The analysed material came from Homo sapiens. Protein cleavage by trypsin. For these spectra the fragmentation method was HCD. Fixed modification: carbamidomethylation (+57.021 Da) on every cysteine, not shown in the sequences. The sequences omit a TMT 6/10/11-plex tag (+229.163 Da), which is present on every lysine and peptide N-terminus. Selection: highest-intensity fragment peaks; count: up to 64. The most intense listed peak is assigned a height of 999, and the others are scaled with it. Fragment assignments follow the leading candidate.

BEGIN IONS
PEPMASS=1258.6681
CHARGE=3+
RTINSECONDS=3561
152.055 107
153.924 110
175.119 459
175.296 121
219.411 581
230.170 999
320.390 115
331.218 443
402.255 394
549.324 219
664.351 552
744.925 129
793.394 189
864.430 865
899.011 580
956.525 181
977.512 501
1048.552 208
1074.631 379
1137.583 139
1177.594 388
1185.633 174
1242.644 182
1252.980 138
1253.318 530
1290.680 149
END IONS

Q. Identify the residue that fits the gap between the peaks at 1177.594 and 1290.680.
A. The residue mass of leucine or isoleucine (L/I) is 113.084, which matches the gap of 113.086.

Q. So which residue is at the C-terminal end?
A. R, that is, arginine.

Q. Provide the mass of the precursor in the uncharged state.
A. 3772.982 Da [(m/z − 1.00728) × 3].

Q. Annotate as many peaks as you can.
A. 175.119 = y1; 1074.631 = y9; 899.011 = y13^2; 956.525 = y14^2; 1242.644 = y19^2; 331.218 = b1; 402.255 = b2; 549.324 = b3; 664.351 = b4; 793.394 = b5; 864.430 = b6; 977.512 = b7; 1048.552 = b8; 1177.594 = b9; 1290.680 = b10; 1252.980 = precursor-NH3^3; 230.170 = intact tag; 1253.318 = precursor-NH3^3+i

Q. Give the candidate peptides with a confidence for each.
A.
1. TAFDEAIAELDTLNEDSYKDSTLIMQLLR [99%]

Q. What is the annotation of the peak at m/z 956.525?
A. The peak at m/z 956.525 belongs to y14^2, i.e. the last 14 residues (DSYKDSTLIMQLLR), charge 2+.